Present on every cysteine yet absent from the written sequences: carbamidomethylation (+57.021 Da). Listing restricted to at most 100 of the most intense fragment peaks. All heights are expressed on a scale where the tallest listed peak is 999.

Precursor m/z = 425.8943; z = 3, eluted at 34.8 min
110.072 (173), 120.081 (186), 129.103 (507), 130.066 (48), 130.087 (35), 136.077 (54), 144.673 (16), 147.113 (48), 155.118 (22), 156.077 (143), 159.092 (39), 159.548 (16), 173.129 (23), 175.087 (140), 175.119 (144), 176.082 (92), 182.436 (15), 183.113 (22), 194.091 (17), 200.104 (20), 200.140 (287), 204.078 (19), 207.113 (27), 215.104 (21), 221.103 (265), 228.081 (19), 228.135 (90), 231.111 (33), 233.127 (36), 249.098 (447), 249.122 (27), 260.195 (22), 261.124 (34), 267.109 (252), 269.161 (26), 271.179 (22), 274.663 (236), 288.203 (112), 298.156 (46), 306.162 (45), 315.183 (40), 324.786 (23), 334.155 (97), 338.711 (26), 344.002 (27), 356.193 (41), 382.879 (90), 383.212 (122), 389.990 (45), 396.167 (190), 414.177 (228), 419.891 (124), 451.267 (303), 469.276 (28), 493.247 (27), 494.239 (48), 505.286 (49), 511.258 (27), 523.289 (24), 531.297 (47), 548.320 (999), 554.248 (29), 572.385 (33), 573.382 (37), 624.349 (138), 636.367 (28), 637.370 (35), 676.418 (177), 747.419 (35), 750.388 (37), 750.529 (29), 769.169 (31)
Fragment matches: 175.12 [y1 +R]; 288.20 [y2 +I]; 451.27 [y3 +Y]; 548.32 [y4 +P]; 274.66 [y4^2]; 676.42 [y5 +K]; 338.71 [y5^2]; 505.29 [y7^2 +FW]; 382.88 [y8^3 +H]; 267.11 [b2 +EH]; 414.18 [b3 +F]; 271.18 [y2-NH3]; 531.30 [y4-NH3]; 249.10 [b2-H2O]; 396.17 [b3-H2O]; 419.89 [precursor-H2O^3]; 233.13 [internal PY-CO]; 261.12 [internal PY]; 306.16 [internal FW-CO]; 315.18 [internal WK]; 334.16 [internal FW]; 110.07 [imm. H]; 120.08 [imm. F]; 136.08 [imm. Y]; 159.09 [imm. W]; 383.21 [y8^3 iso1]
Best match: EHFWKPYIR
Reliability: confident
Runners-up: none
Molecular formula: C63H86N16O13
Source protein: Retinoblastoma-like protein 2 (RBL2, Q08999)
Residues: 295-303
Neutral mass: 1274.661 Da
Order not shown by the fragments: none

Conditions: The biological material was derived from Homo sapiens. Protease used: trypsin. Precursors were fragmented using HCD.